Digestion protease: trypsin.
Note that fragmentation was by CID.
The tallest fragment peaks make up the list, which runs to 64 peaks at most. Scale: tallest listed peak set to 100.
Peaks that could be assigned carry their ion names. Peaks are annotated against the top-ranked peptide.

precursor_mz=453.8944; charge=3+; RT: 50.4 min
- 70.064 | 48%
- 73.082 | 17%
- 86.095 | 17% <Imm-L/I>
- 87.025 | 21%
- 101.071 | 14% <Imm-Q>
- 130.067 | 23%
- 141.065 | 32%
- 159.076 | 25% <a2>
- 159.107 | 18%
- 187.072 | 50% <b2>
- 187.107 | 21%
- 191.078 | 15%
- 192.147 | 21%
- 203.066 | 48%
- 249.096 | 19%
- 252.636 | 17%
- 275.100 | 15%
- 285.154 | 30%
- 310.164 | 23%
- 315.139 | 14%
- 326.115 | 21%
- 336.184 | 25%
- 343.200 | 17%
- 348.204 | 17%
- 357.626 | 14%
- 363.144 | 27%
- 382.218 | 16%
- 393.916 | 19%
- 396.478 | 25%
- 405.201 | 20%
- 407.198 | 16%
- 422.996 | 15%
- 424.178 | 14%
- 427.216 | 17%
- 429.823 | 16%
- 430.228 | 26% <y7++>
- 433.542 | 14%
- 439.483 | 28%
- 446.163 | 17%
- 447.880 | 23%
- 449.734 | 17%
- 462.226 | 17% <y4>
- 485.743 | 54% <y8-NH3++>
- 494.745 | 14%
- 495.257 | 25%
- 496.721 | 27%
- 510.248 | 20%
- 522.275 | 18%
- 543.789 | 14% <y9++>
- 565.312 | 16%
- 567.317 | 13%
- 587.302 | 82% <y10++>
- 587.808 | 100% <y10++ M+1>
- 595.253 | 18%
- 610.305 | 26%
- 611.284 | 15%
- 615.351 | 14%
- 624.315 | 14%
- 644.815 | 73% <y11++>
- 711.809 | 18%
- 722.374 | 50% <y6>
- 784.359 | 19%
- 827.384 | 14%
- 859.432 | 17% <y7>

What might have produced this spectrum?
ADSVQHLFDTAR (near certain)

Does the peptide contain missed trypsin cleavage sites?
No.